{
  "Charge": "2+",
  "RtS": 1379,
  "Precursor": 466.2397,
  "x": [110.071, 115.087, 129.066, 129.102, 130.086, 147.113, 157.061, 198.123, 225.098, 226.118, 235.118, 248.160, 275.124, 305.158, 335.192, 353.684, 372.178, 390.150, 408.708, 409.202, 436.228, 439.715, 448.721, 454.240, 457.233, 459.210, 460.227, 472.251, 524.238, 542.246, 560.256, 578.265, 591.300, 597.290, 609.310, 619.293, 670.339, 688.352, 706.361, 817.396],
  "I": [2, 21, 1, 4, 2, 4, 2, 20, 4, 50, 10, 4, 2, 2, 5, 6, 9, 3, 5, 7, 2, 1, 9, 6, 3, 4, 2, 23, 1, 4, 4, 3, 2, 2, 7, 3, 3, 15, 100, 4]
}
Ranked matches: {"PQPHHSTK": "very high, 99%"}
Modified residues: none; Molecular formula: C40H62N14O12; Precursor error: -2.5 ppm; Bonds covered: 6 of 7; Protein match: tRNA (adenine(37)-N6)-methyltransferase (TRMO, Q9BU70); Organism: Homo sapiens
Assigned peaks:
mz,ion
147.113,y1
248.160,y2
335.192,y3
472.251,y4
609.310,y5
305.158,y5++
706.361,y6
353.684,y6++
226.118,b2
460.227,b4
597.290,b5
129.102,y1-H2O
130.086,y1-NH3
454.240,y4-H2O
591.300,y5-H2O
688.352,y6-H2O
817.396,y7-NH3
408.708,y7-H2O++
409.202,y7-NH3++
198.123,a2
457.233,prec-H2O++
225.098,internal-HS
235.118,internal-PH
275.124,internal-HH
372.178,internal-PHH
459.210,internal-PHHS
560.256,internal-PHHST
110.071,H immonium

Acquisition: Sample origin: Homo sapiens. Fragmentation used: HCD.